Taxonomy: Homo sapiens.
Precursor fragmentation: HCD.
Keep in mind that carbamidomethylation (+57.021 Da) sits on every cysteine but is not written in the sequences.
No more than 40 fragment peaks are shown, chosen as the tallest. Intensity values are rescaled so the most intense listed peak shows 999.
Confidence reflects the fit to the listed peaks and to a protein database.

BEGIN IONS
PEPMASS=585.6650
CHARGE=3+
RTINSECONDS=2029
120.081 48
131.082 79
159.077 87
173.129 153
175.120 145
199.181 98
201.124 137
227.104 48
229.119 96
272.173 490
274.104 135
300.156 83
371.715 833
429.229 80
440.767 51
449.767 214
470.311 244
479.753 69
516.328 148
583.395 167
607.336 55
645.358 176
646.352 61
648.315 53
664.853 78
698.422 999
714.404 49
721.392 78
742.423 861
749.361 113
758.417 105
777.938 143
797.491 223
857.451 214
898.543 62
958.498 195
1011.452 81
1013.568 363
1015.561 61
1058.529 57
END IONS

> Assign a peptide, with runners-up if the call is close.
- RTVLLDVTDPENVKR - 0.99

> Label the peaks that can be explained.
698.42: b6, 742.42: y6, 371.72: y6 2+, 1013.57: b9, 470.31: b4, 797.49: b7, 857.45: y7, 958.50: y8, 583.40: b5, 173.13: int(TV-CO), 516.33: y4, 175.12: y1, 201.12: int(TV), 229.12: int(LD), 429.23: y7 2+, 479.75: y8 2+, 898.54: b8, 440.77: b8-H2O 2+, 227.10: int(PE)